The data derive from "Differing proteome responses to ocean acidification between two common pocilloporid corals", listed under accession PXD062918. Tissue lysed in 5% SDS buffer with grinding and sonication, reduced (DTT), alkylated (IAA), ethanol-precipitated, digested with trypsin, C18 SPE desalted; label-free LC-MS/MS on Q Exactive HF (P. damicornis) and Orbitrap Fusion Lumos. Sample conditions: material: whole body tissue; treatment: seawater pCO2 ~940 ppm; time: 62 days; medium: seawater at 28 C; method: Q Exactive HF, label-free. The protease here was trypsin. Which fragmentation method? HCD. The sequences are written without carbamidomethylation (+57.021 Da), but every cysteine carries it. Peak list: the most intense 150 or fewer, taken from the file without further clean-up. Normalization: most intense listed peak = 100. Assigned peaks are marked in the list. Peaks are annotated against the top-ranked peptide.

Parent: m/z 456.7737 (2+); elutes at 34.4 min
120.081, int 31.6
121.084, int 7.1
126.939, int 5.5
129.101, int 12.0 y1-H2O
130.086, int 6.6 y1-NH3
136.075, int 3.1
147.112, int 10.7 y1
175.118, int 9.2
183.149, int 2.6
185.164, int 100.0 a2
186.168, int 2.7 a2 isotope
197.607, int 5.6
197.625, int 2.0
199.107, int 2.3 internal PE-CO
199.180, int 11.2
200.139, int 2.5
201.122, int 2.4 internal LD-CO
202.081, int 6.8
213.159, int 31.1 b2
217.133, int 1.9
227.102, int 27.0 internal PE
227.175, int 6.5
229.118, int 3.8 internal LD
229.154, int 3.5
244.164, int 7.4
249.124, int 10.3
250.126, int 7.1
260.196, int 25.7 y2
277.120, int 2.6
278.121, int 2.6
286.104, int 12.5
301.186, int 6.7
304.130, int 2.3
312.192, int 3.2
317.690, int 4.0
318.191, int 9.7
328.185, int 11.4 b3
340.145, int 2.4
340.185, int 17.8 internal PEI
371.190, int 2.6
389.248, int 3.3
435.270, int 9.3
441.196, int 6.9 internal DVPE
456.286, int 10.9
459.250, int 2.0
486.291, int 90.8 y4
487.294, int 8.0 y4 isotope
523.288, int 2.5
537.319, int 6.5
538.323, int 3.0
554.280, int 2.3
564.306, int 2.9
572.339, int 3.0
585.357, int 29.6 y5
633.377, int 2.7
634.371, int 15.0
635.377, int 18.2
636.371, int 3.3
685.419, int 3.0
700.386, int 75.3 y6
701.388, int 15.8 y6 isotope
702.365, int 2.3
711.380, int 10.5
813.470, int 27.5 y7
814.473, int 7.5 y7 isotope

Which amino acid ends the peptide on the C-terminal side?
Lysine [K].

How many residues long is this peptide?
Residues: 8.

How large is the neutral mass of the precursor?
911.533 Da, from (m/z − 1.00728) × 2.

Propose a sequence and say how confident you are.
VLDVPEIK - almost certain

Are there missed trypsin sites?
None.

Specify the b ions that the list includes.
b2 and b3.

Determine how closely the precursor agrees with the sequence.
The theoretical m/z is 456.7737, which gives an error of +0.1 ppm.